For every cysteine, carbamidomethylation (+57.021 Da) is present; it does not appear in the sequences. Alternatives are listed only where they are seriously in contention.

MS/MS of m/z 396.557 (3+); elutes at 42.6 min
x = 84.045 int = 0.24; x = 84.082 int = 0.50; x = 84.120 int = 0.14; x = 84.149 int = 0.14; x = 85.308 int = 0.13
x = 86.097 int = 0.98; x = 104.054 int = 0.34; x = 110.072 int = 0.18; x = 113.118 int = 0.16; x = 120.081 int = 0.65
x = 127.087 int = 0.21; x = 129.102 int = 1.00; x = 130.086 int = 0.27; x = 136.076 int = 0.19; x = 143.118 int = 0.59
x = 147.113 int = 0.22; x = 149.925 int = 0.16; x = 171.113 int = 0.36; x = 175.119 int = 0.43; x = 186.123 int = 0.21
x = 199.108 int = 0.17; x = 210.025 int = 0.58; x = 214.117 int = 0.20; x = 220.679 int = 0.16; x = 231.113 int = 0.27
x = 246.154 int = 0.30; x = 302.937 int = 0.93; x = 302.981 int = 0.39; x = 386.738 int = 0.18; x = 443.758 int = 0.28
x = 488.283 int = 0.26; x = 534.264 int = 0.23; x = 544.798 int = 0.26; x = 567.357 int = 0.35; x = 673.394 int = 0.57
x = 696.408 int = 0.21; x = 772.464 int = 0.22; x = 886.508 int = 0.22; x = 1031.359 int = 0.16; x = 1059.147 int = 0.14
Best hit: VAMNVGKLEAR (firm)
Elemental formula: C50H90N16O15S
Matched intensity: 44%
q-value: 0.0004
From protein: General transcription factor 3C polypeptide 1 (GTF3C1, Q12789)
Species: Homo sapiens
Neutral mass: 1186.649 Da
Peak identities: 84.045 Imm-E-H2O, 84.082 Imm-K-NH3, 86.097 Imm-L/I, 104.054 Imm-M, 143.118 a2, 171.113 b2, 175.119 y1, 246.154 y2, 386.738 y7++, 443.758 y8++, 488.283 y4, 544.798 y10++, 673.394 y6, 772.464 y7, 886.508 y8

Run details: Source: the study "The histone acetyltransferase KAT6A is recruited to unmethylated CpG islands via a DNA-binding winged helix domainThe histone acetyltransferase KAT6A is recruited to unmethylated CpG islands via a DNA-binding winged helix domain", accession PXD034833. The sample was prepared from Homo sapiens. Sample details: strain: HEK293; material: cells; extract: FLAG immunoprecipitation. Proteins were subjected to digestion with trypsin. The mass spectrometer used was Q Exactive HF, with HCD as the fragmentation method.